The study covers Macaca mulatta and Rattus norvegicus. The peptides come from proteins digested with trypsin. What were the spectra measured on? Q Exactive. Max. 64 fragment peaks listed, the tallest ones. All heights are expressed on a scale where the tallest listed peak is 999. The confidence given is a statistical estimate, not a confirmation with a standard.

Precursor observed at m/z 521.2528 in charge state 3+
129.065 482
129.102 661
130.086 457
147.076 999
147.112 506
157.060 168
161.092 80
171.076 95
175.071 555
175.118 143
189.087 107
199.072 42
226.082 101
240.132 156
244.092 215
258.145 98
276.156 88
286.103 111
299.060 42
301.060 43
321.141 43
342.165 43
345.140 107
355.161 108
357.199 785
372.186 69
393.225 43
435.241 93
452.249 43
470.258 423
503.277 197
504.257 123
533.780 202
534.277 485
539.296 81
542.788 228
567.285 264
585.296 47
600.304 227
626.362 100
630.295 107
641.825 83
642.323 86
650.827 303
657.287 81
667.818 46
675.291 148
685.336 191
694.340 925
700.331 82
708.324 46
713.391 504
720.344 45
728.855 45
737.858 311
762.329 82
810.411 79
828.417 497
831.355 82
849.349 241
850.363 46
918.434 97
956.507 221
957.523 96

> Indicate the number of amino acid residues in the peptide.
It has 14 residues.

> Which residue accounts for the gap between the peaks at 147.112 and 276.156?
Delta = 129.044; match: glutamate (E) (residue mass 129.043).

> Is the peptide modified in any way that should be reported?
No modifications to list.

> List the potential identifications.
SSSTDQKDSRPPEK, 0.99

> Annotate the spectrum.
- 129.10: y1-18
- 130.09: y1-17
- 147.08: a2
- 147.11: y1
- 157.06: b2-18
- 161.09: int(ST-28)
- 171.08: int(ST-18)
- 175.07: b2
- 189.09: int(ST)
- 244.09: b3-18
- 258.15: y2-18
- 276.16: y2
- 345.14: b4-18
- 357.20: y6^2
- 372.19: int(DQK)
- 452.25: y4-18
- 470.26: y4
- 533.78: y9-18^2
- 534.28: y9-17^2
- 542.79: y9^2
- 600.30: y10^2
- 626.36: y5
- 641.83: y11-18^2
- 642.32: y11-18^2 13C
- 650.83: y11^2
- 685.34: y12-18^2
- 694.34: y12^2
- 708.32: b13^2
- 713.39: y6
- 728.86: y13-18^2
- 737.86: y13^2
- 810.41: y7-18
- 828.42: y7
- 831.36: b8-18
- 849.35: b8
- 956.51: y8

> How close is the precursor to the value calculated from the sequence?
Theoretical m/z 521.2533; mass error -0.9 ppm.

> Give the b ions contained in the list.
b2, b8 and b13.

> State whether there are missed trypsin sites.
1 found, after K7.